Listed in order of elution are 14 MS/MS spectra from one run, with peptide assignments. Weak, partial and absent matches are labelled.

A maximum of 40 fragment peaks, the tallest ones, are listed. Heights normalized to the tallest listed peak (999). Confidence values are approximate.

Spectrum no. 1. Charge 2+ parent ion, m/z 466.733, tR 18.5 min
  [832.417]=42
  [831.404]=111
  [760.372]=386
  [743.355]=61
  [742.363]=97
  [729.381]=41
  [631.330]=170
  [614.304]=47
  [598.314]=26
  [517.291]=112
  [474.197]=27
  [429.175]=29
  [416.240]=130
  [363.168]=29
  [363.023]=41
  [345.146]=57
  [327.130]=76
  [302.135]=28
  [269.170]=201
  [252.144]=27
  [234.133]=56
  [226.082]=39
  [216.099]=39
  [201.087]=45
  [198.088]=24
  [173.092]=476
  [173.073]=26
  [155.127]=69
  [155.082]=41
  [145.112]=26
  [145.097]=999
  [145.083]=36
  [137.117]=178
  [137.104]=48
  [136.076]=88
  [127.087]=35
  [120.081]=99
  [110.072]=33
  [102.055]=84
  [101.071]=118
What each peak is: [(155.13, "y1 +K(+8)"), (269.17, "y2 +N"), (416.24, "y3 +F"), (517.29, "y4 +T"), (631.33, "y5 +N"), (760.37, "y6 +E"), (831.40, "y7 +A"), (173.09, "b2 +TA"), (302.14, "b3 +E"), (137.12, "y1-18"), (252.14, "y2-17"), (614.30, "y5-17"), (742.36, "y6-18"), (155.08, "b2-18"), (145.10, "a2"), (198.09, "int. NT-18"), (201.09, "int. AE"), (216.10, "int. NT"), (363.17, "int. NTF"), (102.06, "imm(E)"), (120.08, "imm(F)")]
Suggested sequence: TAENTFNK(+8) (99%)
Source protein: Non-structural maintenance of chromosomes element 4 homolog A (NSMCE4A, Q9NXX6); Measured neutral mass: 931.451 Da

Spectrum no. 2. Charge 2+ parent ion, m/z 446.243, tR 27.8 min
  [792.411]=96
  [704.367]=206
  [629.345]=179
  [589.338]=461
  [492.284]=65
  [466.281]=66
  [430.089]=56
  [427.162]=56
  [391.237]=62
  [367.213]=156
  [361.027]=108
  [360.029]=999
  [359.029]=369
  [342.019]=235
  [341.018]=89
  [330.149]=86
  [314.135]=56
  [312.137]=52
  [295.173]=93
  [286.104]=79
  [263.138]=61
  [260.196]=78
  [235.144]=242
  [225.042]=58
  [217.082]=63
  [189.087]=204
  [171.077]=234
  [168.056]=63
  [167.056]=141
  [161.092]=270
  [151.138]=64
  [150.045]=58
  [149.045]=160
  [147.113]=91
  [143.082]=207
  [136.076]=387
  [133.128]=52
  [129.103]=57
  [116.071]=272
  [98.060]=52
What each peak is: [(151.14, "y1 +K(+4)"), (367.21, "y3 +SE"), (466.28, "y4 +V"), (629.35, "y5 +Y"), (792.41, "y6 +Y"), (263.14, "b2 +VY"), (133.13, "y1-18"), (235.14, "a2"), (136.08, "imm(Y)")]
Suggested sequence: VYYVSEK(+4) (90%)
Source protein: 60S ribosome subunit biogenesis protein NIP7 homolog (NIP7, Q9Y221); Measured neutral mass: 890.471 Da

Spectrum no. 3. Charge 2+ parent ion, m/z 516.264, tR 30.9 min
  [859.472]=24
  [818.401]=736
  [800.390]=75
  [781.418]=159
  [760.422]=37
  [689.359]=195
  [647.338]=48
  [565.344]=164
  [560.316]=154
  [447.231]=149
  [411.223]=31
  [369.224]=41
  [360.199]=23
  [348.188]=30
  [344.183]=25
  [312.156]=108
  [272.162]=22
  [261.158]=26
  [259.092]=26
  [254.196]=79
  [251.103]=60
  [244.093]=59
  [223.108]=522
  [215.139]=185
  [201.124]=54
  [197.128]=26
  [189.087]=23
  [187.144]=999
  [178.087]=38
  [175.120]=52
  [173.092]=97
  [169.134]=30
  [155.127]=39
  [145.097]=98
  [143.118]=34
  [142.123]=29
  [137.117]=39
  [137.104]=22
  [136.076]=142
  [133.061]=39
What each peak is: [(155.13, "y1 +K(+8)"), (254.20, "y2 +V"), (369.22, "y3 +D"), (565.34, "y5 +PV"), (781.42, "y7 +SE"), (251.10, "b2 +SY"), (137.12, "y1-18"), (223.11, "a2"), (312.16, "int. PVD"), (411.22, "int. PVDV"), (136.08, "imm(Y)")]
Suggested sequence: SYSEPVDVK(+8) (70%)
Measured neutral mass: 1030.513 Da

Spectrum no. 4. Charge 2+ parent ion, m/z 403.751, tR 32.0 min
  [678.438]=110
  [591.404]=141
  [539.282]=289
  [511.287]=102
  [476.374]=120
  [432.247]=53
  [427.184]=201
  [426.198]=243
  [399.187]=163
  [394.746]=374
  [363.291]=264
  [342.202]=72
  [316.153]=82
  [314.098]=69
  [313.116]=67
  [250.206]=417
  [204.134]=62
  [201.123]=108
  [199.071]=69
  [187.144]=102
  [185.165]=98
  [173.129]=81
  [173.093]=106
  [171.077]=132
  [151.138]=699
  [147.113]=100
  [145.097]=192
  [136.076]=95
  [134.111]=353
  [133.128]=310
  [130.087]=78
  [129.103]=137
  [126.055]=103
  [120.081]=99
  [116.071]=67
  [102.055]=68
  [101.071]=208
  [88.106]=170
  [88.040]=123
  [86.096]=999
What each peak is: [(151.14, "y1 +K(+4)"), (250.21, "y2 +V"), (363.29, "y3 +L"), (476.37, "y4 +L"), (591.40, "y5 +D"), (678.44, "y6 +S"), (133.13, "y1-18"), (134.11, "y1-17"), (199.07, "b2-17"), (313.12, "b3-18"), (314.10, "b3-17"), (426.20, "b4-18"), (427.18, "b4-17"), (539.28, "b5-18"), (101.07, "a1"), (394.75, "precursor-18^2+"), (316.15, "int. SDL"), (342.20, "int. DLL"), (86.10, "imm(L/I)"), (88.04, "imm(D)")]
Suggested sequence: QSDLLVK(+4) (99%)
Source protein: Exosome complex component RRP45 (EXOSC9, Q06265); Measured neutral mass: 805.487 Da

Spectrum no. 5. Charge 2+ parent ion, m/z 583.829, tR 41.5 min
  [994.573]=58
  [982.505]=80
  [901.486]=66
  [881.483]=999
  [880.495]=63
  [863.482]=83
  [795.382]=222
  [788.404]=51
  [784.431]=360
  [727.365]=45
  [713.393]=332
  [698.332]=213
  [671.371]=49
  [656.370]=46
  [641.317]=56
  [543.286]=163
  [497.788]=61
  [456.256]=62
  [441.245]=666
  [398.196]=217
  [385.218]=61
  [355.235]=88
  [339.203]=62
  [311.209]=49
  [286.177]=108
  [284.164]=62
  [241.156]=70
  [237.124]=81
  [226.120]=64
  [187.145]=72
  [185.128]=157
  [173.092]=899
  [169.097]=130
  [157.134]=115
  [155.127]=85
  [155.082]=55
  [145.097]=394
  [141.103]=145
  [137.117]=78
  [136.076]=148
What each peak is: [(155.13, "y1 +K(+8)"), (385.22, "y3 +TE"), (456.26, "y4 +A"), (543.29, "y5 +S"), (656.37, "y6 +L"), (713.39, "y7 +G"), (784.43, "y8 +A"), (881.48, "y9 +P"), (441.25, "y9^2+"), (994.57, "y10 +L"), (497.79, "y10^2+"), (173.09, "b2 +TA"), (286.18, "b3 +L"), (137.12, "y1-18"), (155.08, "b2-18"), (145.10, "a2"), (141.10, "int. PA-28"), (157.13, "int. AL-28"), (169.10, "int. PA"), (185.13, "int. AL"), (226.12, "int. PAG"), (339.20, "int. LPAG")]
Suggested sequence: TALPAGLSATEK(+8) (99%)
Source protein: Coiled-coil domain-containing protein 93 (CCDC93, Q567U6); Measured neutral mass: 1165.643 Da

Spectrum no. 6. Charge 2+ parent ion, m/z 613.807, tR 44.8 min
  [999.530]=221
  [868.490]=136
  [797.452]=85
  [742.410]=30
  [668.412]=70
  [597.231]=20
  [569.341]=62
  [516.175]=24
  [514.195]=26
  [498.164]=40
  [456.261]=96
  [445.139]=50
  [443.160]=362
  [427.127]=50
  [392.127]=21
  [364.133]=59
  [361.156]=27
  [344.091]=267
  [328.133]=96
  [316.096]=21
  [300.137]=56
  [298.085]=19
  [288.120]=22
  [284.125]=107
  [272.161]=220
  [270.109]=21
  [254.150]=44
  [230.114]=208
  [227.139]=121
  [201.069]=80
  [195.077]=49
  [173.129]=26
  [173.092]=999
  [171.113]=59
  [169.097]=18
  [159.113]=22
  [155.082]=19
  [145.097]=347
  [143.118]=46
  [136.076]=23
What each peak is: none made
Suggested sequence: none found
Measured neutral mass: 1225.599 Da

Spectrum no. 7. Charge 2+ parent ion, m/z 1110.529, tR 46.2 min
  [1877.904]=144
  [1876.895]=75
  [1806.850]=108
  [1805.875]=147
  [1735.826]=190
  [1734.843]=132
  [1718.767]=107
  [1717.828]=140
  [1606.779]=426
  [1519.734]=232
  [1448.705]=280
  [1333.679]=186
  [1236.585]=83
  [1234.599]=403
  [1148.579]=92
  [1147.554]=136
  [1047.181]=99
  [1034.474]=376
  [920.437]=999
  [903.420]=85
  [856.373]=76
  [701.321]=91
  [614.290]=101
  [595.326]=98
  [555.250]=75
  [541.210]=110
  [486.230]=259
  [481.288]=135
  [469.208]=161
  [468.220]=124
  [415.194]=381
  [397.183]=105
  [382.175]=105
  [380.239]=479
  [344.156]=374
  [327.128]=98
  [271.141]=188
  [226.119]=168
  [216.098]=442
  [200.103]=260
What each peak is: [(380.24, "y3 +PQK[+8.0142]"), (481.29, "y4 +T"), (595.33, "y5 +N"), (920.44, "y7 +PC[+125.0477]"), (1034.47, "y8 +N"), (1147.55, "y9 +L"), (1234.60, "y10 +S"), (1333.68, "y11 +V"), (1448.71, "y12 +D"), (1519.73, "y13 +A"), (1606.78, "y14 +S"), (1734.84, "y15 +Q"), (1805.88, "y16 +A"), (903.42, "y16^2+"), (1876.90, "y17 +A"), (216.10, "b2 +SQ"), (344.16, "b3 +Q"), (415.19, "b4 +A"), (486.23, "b5 +A"), (614.29, "b6 +Q"), (701.32, "b7 +S"), (1717.83, "y15-17"), (327.13, "b3-17"), (397.18, "b4-18"), (468.22, "b5-18"), (469.21, "b5-17"), (200.10, "int. QA"), (226.12, "int. PQ"), (271.14, "int. QAA"), (541.21, "int. PC[+125.0477]NT"), (1877.90, "y17 isotope")]
Suggested sequence: SQQAAQSADVSLNPC[+125.0477]NTPQK[+8.0142] (90%)
Source protein: Centromere protein F (CENPF, P49454); Measured neutral mass: 2219.043 Da

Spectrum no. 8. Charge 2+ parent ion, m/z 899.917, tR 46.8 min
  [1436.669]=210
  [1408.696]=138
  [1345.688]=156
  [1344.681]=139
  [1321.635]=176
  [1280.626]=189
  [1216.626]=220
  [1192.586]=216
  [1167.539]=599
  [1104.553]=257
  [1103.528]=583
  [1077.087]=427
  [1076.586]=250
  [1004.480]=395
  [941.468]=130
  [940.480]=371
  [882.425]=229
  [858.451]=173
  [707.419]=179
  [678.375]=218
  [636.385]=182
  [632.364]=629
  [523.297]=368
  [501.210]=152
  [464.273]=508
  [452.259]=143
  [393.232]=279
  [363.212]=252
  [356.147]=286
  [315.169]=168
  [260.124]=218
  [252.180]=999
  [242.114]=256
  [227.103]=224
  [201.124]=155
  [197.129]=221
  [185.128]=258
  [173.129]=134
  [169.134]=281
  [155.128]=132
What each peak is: [(185.13, "y1 +R(+10)"), (1004.48, "y9"), (1167.54, "y10 +Y"), (1280.63, "y11 +I"), (1408.70, "y13 +GA"), (260.12, "b3 +TTG"), (940.48, "y9-64"), (1216.63, "y11-64"), (1344.68, "y13-64"), (242.11, "b3-18"), (501.21, "b6-18"), (1345.69, "y13-64 isotope")]
Suggested sequence: TTGMGAIYGM(ox)AQTTVDR(+10) (90%)
Source protein: Sphingosine-1-phosphate lyase 1 (SGPL1, O95470); Measured neutral mass: 1797.819 Da

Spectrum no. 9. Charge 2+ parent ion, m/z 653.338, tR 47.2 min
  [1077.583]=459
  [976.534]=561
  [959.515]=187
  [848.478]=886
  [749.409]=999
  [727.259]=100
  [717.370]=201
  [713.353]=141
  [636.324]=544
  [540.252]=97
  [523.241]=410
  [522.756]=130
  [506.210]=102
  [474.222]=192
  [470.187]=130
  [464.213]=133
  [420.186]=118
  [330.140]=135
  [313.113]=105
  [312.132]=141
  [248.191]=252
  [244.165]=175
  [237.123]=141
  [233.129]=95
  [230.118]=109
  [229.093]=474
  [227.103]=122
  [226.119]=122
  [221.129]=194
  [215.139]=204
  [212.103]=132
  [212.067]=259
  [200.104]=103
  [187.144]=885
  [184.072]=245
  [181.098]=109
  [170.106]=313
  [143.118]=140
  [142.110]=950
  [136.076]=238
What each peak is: [(523.24, "y3 +NC[+125.0477]R[+6.0201]"), (636.32, "y4 +I"), (749.41, "y5 +L"), (848.48, "y6 +V"), (976.53, "y7 +Q"), (1077.58, "y8 +T"), (229.09, "b2 +NN"), (330.14, "b3 +T"), (506.21, "y3-17"), (959.52, "y7-17"), (212.07, "b2-17"), (312.13, "b3-18"), (313.11, "b3-17")]
Suggested sequence: NNTQVLINC[+125.0477]R[+6.0201] (90%)
Source protein: Small nuclear ribonucleoprotein Sm D2 (SNRPD2, P62316); Measured neutral mass: 1304.661 Da

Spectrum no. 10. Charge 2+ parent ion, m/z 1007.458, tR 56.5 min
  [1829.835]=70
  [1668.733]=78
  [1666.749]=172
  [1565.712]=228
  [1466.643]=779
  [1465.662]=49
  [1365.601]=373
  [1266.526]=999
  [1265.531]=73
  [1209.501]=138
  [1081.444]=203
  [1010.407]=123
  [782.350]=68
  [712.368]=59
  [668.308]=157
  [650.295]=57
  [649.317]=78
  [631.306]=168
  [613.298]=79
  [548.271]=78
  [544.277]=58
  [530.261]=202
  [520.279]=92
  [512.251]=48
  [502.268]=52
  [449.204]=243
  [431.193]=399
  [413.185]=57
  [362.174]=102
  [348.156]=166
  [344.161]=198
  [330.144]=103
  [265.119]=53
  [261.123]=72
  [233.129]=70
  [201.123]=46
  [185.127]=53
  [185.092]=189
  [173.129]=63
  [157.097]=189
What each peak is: [(185.13, "y1 +R[+10.0083]"), (413.19, "y2 +C[+125.0477]"), (668.31, "y5 +PSA"), (782.35, "y6 +N"), (1010.41, "y7 +C[+125.0477]"), (1081.44, "y8 +A"), (1209.50, "y9 +Q"), (1266.53, "y10 +G"), (1365.60, "y11 +V"), (1466.64, "y12 +T"), (1565.71, "y13 +V"), (1666.75, "y14 +T"), (1829.84, "y15 +Y"), (185.09, "b2 +SP"), (348.16, "b3 +Y"), (449.20, "b4 +T"), (548.27, "b5 +V"), (649.32, "b6 +T"), (650.30, "y5-18"), (330.14, "b3-18"), (431.19, "b4-18"), (530.26, "b5-18"), (631.31, "b6-18"), (157.10, "a2"), (520.28, "a5"), (173.13, "int. TV-28"), (201.12, "int. TV"), (233.13, "int. PY-28"), (261.12, "int. PY"), (265.12, "int. YT"), (344.16, "int. PYT-18"), (362.17, "int. PYT")]
Suggested sequence: SPYTVTVGQAC[+125.0477]NPSAC[+125.0477]R[+10.0083] (90%)
Source protein: Filamin-A (FLNA, P21333); Measured neutral mass: 2012.901 Da

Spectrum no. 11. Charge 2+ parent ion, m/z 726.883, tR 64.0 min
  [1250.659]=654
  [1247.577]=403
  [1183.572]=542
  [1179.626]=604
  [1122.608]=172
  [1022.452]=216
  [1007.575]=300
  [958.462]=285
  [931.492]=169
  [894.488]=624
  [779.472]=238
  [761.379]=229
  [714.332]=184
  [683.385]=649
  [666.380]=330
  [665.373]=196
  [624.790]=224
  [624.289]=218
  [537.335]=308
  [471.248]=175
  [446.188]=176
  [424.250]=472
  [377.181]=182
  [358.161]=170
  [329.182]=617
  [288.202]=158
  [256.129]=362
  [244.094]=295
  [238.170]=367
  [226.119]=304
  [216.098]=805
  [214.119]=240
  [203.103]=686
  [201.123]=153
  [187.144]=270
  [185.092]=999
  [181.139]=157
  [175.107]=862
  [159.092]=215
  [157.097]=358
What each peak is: [(238.17, "y2 +SK(+4)"), (424.25, "y3 +W"), (537.34, "y4 +L"), (666.38, "y5 +E"), (779.47, "y6 +I"), (894.49, "y7 +D"), (1007.58, "y8 +I"), (1122.61, "y9 +D"), (1179.63, "y10 +G"), (1250.66, "y11 +A"), (203.10, "b2 +TT"), (446.19, "b5 +AGD"), (185.09, "b2-18"), (256.13, "b3-18"), (175.11, "a2"), (244.09, "int. AGD"), (358.16, "int. DIE"), (471.25, "int. IDIE"), (159.09, "imm(W)")]
Suggested sequence: TTAGDIDIELWSK(+4) (99%)
Source protein: Spliceosome-associated protein CWC27 homolog (CWC27, Q6UX04); Measured neutral mass: 1451.751 Da

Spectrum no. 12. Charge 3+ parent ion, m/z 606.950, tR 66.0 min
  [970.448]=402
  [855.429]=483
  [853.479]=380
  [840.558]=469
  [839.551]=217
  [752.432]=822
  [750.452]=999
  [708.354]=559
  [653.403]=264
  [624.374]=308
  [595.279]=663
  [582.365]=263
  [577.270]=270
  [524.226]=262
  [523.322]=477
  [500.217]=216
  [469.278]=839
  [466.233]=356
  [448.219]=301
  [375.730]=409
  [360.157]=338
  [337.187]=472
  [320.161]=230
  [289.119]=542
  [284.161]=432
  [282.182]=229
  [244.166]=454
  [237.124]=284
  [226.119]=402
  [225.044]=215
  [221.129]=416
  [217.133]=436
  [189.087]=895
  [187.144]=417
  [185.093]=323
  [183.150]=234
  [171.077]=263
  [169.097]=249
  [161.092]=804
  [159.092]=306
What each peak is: [(337.19, "y2 +W(kyn)K"), (169.10, "y2^2+"), (466.23, "y3 +E"), (595.28, "y4 +E"), (708.35, "y5 +L"), (855.43, "y6 +F"), (970.45, "y7 +D"), (189.09, "b2 +TS"), (320.16, "y2-17"), (448.22, "y3-18"), (577.27, "y4-18"), (171.08, "b2-18"), (161.09, "a2"), (159.09, "imm(W)")]
Suggested sequence: TSSGLGGSTTDFLEEW(kyn)K (40%)
Measured neutral mass: 1817.828 Da

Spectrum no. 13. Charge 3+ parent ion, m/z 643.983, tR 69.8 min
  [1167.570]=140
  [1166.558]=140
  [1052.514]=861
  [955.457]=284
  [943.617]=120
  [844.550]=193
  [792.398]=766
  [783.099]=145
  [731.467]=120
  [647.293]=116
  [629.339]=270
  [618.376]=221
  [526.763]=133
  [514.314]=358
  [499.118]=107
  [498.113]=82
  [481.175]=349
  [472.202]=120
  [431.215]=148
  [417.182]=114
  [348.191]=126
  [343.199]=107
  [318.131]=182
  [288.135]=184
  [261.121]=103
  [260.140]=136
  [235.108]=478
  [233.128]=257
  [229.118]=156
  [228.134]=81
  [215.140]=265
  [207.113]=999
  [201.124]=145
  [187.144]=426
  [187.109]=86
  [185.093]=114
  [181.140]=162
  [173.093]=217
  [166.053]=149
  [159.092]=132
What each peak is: [(181.14, "y1 +R(+6)"), (514.31, "y4 +SFV"), (629.34, "y5 +D"), (792.40, "y6 +Y"), (955.46, "y7 +Y"), (1052.51, "y8 +P"), (526.76, "y8^2+"), (1166.56, "y9 +N"), (235.11, "b2 +SF"), (348.19, "b3 +I"), (207.11, "a2"), (187.14, "int. IT-28"), (215.14, "int. IT"), (318.13, "int. TTD"), (431.22, "int. ITTD"), (1167.57, "y9 isotope")]
Suggested sequence: SFITTDVNPYYDSFVR(+6) (99%)
Source protein: Leucine--tRNA ligase, cytoplasmic (LARS1, Q9P2J5); Measured neutral mass: 1928.927 Da

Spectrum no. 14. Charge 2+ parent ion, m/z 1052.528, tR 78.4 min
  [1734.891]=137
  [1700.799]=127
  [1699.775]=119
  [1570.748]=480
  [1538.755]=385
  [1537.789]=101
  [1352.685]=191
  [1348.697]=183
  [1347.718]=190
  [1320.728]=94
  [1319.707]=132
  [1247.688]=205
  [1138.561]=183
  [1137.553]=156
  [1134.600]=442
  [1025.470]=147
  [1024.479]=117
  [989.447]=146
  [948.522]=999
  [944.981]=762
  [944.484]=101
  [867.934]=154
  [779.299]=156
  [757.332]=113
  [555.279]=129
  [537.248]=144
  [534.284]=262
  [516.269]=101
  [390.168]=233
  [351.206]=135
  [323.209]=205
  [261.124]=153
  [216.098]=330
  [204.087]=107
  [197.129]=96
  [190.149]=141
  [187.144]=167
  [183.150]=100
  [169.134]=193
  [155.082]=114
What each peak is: [(555.28, "y5"), (1025.47, "y8 +C[+125.0477]Q[+0.9840]L"), (1138.56, "y9 +L"), (1352.69, "y11 +TL"), (1538.76, "y13 +GE"), (1734.89, "y15 +PV"), (867.93, "y15^2+"), (944.98, "y17^2+ +PG"), (216.10, "b2 +TN"), (351.21, "int. PGPV")]
Suggested sequence: TNPGPVGETLLC[+125.0477]Q[+0.9840]LSSYAK (80%)
Measured neutral mass: 2103.041 Da

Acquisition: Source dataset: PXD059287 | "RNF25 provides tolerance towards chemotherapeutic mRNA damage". The sample comes from Homo sapiens. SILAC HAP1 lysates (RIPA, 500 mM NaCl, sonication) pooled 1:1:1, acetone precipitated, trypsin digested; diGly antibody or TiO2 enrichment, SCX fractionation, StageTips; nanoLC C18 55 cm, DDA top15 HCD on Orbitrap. Conditions of this sample: strain: HAP1; material: cells; dose: 5 µM; time: 4 hours; extract: diGly (ubiquitin remnant) peptide enrichment. Proteolysis: trypsin. Instrument used: Q Exactive Plus. Fragmentation used: HCD.